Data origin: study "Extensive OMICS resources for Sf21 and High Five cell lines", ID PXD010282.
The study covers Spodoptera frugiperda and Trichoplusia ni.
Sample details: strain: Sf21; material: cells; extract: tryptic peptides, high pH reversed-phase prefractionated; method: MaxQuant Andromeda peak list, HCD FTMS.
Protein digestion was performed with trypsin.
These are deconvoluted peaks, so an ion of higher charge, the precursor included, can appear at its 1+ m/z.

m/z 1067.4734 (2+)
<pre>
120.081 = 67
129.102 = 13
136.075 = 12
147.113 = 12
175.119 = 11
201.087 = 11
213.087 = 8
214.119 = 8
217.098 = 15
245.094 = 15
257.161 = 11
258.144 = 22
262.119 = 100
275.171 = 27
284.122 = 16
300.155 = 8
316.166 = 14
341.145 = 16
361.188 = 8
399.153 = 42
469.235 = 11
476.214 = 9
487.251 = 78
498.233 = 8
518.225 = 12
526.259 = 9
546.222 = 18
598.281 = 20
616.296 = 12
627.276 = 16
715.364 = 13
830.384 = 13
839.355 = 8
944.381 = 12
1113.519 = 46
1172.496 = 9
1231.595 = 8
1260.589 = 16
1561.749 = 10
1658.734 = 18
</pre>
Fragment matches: y1 at 147.113; y2 at 275.171; y4 at 487.251; y5 at 616.296; y6 at 715.364; y7 at 830.384; y9 at 1113.519; y10 at 1260.589; y14 at 1658.734; b2 at 262.119; b3 at 361.188; b4 at 476.214; y1-H2O at 129.102; y2-H2O at 257.161; y2-NH3 at 258.144; y4-H2O at 469.235; y5-H2O at 598.281; b2-NH3 at 245.094; internal DP at 213.087; internal NV at 214.119; internal PGE at 284.122; internal PDQ at 341.145; internal DPGE at 399.153; internal PWDV at 498.233; internal PGEDF at 546.222; internal PWDVE at 627.276; Imm-F at 120.081
Proposed peptide: FNVDPGEDFPWDVEPDQK [99%]
PTMs: none
Chemical formula: C97H132N22O33
Matched intensity: 82%
Precursor neutral mass: 2132.932 Da